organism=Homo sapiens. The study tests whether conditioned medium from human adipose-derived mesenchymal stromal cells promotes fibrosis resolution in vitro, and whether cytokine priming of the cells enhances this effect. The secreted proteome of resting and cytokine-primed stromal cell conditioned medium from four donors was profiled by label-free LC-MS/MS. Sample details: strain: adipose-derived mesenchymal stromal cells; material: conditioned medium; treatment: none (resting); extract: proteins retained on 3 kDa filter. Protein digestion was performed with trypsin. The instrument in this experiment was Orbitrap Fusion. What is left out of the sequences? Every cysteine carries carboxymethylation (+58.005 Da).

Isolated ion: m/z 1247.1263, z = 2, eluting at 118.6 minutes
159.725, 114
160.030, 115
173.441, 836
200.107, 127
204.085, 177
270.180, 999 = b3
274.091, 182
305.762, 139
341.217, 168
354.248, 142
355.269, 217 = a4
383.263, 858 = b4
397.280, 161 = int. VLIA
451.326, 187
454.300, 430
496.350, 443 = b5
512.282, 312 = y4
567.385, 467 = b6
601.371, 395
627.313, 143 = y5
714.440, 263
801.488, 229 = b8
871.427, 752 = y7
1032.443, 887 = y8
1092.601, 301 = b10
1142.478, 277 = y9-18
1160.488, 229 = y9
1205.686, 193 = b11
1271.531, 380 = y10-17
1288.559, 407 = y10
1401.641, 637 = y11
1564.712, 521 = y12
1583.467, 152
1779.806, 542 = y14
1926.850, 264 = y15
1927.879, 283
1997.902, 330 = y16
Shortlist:
#1 GLVLIAFSQYLQQCPFDEHVK (99%)
Modifications: only the fixed ones | Elemental formula: C115H173N27O33S | Monoisotopic mass: 2492.2410 Da | Error: -1.2 ppm | From protein: Albumin (ALB, P02769) | Species: Bos taurus | Observed mass: 2492.238 Da